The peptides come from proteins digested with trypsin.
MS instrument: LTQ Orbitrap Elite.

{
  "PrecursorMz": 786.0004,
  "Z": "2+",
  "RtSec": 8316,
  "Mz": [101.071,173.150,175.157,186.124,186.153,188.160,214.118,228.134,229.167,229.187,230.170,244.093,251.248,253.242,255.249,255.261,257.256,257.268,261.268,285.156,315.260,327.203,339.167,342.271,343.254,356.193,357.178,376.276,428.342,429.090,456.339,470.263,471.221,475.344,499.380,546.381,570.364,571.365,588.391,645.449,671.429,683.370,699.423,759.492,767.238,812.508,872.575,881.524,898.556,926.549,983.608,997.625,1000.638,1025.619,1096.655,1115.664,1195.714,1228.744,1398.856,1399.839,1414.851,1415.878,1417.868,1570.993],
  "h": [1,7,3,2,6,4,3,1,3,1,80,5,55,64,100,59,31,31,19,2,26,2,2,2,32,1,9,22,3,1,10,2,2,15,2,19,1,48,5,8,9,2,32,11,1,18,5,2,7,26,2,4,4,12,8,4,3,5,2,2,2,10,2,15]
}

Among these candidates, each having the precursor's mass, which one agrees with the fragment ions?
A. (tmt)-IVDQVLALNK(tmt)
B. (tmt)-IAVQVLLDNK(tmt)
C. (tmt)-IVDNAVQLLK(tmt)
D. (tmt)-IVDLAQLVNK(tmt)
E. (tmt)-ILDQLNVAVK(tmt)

Result: E, (tmt)-ILDQLNVAVK(tmt). Matching the b and y ions to the spectrum gives 4 for A, 4 for B, 4 for C, 4 for D and 18 for E.

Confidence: very high, 99%
Fragment assignments:
cleaved tag	230.170
b3	571.365
b4	699.423
b1	343.254
a1	315.260
b6	926.549
y1	376.276
y3	546.381
b5	812.508
y2	475.344
precursor	1570.993
b7	1025.619
y5	759.492
b2	456.339
a4	671.429
LDQ internal	357.178
y4	645.449
b8	1096.655
a6	898.556
y6	872.575
y9	1228.744
y8	1115.664
a7	997.625
y7	1000.638
a2	428.342
b9	1195.714
y7-NH3	983.608
NVA internal	285.156
LNV internal	327.203
DQLN internal	471.221
LDQL internal	470.263
imm Q	101.071
QLN internal	356.193